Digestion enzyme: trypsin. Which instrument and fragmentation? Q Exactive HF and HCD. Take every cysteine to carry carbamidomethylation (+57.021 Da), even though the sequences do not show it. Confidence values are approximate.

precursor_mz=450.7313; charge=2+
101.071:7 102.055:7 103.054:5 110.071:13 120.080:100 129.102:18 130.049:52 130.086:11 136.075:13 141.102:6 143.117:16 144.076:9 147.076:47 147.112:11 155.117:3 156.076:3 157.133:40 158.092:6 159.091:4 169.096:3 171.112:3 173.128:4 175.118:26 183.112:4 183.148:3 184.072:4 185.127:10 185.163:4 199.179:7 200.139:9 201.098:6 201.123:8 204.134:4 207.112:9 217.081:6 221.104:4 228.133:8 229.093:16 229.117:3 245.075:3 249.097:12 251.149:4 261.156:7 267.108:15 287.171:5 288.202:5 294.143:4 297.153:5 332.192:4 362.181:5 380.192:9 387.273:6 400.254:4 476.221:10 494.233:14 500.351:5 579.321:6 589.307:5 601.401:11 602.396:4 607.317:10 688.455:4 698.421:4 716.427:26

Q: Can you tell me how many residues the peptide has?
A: 7 residues long.

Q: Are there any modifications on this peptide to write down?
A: The answer is no.

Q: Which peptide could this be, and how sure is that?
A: {"EHLNLFQ": 0.90}

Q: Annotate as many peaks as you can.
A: 120.080: imm(F), 130.049: y1-NH3, 147.076: y1, 267.108: b2, 494.233: b4, 110.071: imm(H), 249.097: b2-H2O, 607.317: b5, 476.221: b4-H2O, 380.192: b3, 200.139: internal LN-CO, 228.133: internal LN, 101.071: imm(Q), 102.055: a1, 261.156: internal LF, 579.321: a5, 362.181: b3-H2O, 589.307: b5-H2O, 294.143: y2, 251.149: internal HL

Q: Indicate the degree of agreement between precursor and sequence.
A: From the calculated m/z, 450.7323, an error of -2.3 ppm follows.